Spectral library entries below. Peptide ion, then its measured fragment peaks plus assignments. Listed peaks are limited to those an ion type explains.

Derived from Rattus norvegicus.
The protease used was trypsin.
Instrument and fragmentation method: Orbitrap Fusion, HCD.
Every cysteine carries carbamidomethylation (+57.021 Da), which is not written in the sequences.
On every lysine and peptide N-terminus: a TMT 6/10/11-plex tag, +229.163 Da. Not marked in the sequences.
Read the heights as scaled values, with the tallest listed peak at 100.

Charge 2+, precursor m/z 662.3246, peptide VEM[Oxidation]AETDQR
1021.469 3 <b7>, 957.474 28 <b7-CH4SO>, 931.413 7 <y8-CH4SO>, 842.449 4 <b6-CH4SO>, 802.369 9 <y7-CH4SO>, 741.399 12 <b5-CH4SO>, 630.326 58 <prec-CH4SO(2+)>, 612.356 8 <b4-CH4SO>, 587.307 13 <b3-H2O>, 541.319 6 <b3-CH4SO>,
519.254 4 <y4>, 502.229 3 <y4-NH3>, 458.282 16 <b2>, 430.286 12 <a2>, 401.178 2 <y3-NH3>, 329.239 15 <b1>, 303.177 100 <y2>, 301.243 21 <a1>, 286.151 16 <y2-NH3>, 285.166 3 <y2-H2O>,
230.170 37 <intact tag>, 175.119 18 <y1>, 158.092 4 <y1-NH3>, 157.108 2 <y1-H2O>
Reliability: firm

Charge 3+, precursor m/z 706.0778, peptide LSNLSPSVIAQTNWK
1140.685 8 <b9>, 1089.631 4 <y7>, 1027.600 34 <b8>, 1009.597 7 <b8-H2O>, 999.603 12 <a8>, 976.541 13 <y6>, 959.517 6 <y6-NH3>, 958.532 5 <y6-H2O>, 928.532 37 <b7>, 910.521 36 <b7-H2O>,
905.506 8 <y5>, 900.534 6 <a7>, 888.477 13 <y5-NH3>, 841.497 4 <b6>, 777.448 25 <y4>, 760.424 4 <y4-NH3>, 744.447 100 <b5>, 726.436 21 <b5-H2O>, 716.453 9 <a5>, 676.399 30 <y3>,
659.373 6 <y3-NH3>, 657.414 59 <b4>, 629.419 15 <a4>, 562.356 36 <y2>, 544.330 48 <b3>, 526.318 4 <b3-H2O>, 516.335 3 <a3>, 430.286 7 <b2>, 376.276 64 <y1>, 343.255 20 <b1>,
315.260 9 <a1>, 284.160 4 <int. PSV>, 266.150 13 <int. PSV-H2O>, 230.170 89 <intact tag>, 200.103 4 <int. AQ>, 185.092 11 <int. SP>, 167.081 15 <int. SP-H2O>, 159.091 8 <Imm-W>, 157.097 9 <int. SP-CO>
Reliability: firm

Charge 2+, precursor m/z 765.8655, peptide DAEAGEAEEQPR
1259.562 12 <b10>, 1186.534 100 <y11>, 1131.502 66 <b9>, 1115.495 15 <y10>, 1002.459 48 <b8>, 986.454 52 <y9>, 974.464 14 <a8>, 915.416 30 <y8>, 873.419 41 <b7>, 802.379 87 <b6>,
774.386 18 <a6>, 756.861 12 <prec-H2O(2+)>, 729.354 53 <y6>, 673.336 32 <b5>, 658.318 11 <y5>, 616.315 40 <b4>, 545.278 78 <b3>, 529.273 33 <y4>, 517.284 24 <a3>, 416.235 28 <b2>,
400.231 34 <y3>, 388.240 18 <a2>, 387.152 11 <int. EEQ>, 345.198 67 <b1>, 272.172 50 <y2>, 258.109 19 <int. EQ>, 255.145 77 <y2-NH3>, 230.170 45 <intact tag>, 201.087 16 <int. AE>, 175.119 35 <y1>,
158.092 19 <y1-NH3>
Reliability: firm

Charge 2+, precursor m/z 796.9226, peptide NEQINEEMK
1086.526 10 <b7>, 1058.533 4 <a7>, 957.481 11 <b6>, 929.485 4 <a6>, 879.442 13 <y5>, 862.420 4 <y5-NH3>, 828.441 12 <b5>, 788.402 6 <prec-NH3(2+)>, 765.402 5 <y4>, 714.397 7 <b4>,
686.402 7 <a4>, 636.360 10 <y3>, 601.314 37 <b3>, 573.318 9 <a3>, 507.316 14 <y2>, 473.255 36 <b2>, 445.261 24 <a2>, 376.276 23 <y1>, 344.213 24 <b1>, 316.218 10 <a1>,
244.092 6 <int. NE>, 230.170 100 <intact tag>, 226.083 3 <int. NE-H2O>
Reliability: firm

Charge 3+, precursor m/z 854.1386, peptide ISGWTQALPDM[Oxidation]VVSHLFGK
1410.796 10 <y11-CH4SO>, 1381.734 2 <b11-CH4SO>, 1298.695 7 <b10>, 1198.715 3 <y9-CH4SO>, 1115.677 3 <y8>, 1086.615 54 <b8>, 1069.594 3 <b8-NH3>, 1058.620 10 <a8>, 1016.610 13 <y7>, 973.532 86 <b7>,
956.508 3 <b7-NH3>, 945.536 13 <a7>, 917.542 33 <y6>, 902.495 60 <b6>, 899.532 3 <y6-H2O>, 884.484 9 <b6-H2O>, 874.499 12 <a6>, 830.510 23 <y5>, 774.436 33 <b5>, 756.425 15 <b5-H2O>,
746.441 5 <a5>, 693.451 61 <y4>, 673.388 50 <b4>, 645.392 22 <a4>, 580.367 100 <y3>, 487.309 22 <b3>, 459.275 3 <y6(2+)>, 459.191 12 <int. PDM[Oxidation]V>, 437.251 3 <int. VSHL>, 433.298 48 <y2>,
430.287 14 <b2>, 415.759 5 <y5(2+)>, 376.277 18 <y1>, 360.123 37 <int. PDM[Oxidation]>, 343.255 20 <b1>, 338.183 10 <int. SHL>, 326.171 3 <int. LPD>, 324.167 6 <int. VSH>, 320.172 2 <int. SHL-H2O>, 315.260 14 <a1>,
306.156 4 <int. VSH-H2O>, 301.151 5 <int. TQA>, 263.070 3 <int. DM[Oxidation]>, 251.150 9 <int. HL>, 247.111 3 <int. M[Oxidation]V>, 230.170 55 <intact tag>, 230.114 9 <int. TQ>, 225.098 20 <int. SH>, 223.155 9 <int. HL-CO>, 219.116 4 <int. M[Oxidation]V-CO>,
213.087 23 <int. PD>, 212.103 5 <int. TQ-H2O>, 200.103 2 <int. QA>, 197.103 6 <int. SH-CO>, 185.092 5 <int. PD-CO>, 159.092 7 <Imm-W>, 120.081 3 <Imm-F>
Reliability: firm

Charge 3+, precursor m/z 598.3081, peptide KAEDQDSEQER
1206.488 17 <y10>, 1006.407 15 <y8>, 891.381 25 <y7>, 874.351 9 <y7-NH3>, 763.321 14 <y6>, 745.377 9 <b9(2+)>, 681.352 40 <b8(2+)>, 672.347 8 <b8-H2O(2+)>, 648.295 53 <y5>, 616.831 18 <b7(2+)>,
592.305 11 <prec-H2O(3+)>, 573.314 100 <b6(2+)>, 515.801 20 <b5(2+)>, 451.772 90 <b4(2+)>, 432.220 12 <y3>, 394.259 14 <b3(2+)>, 230.170 59 <intact tag>, 175.119 90 <y1>, 158.092 19 <y1-NH3>
Reliability: firm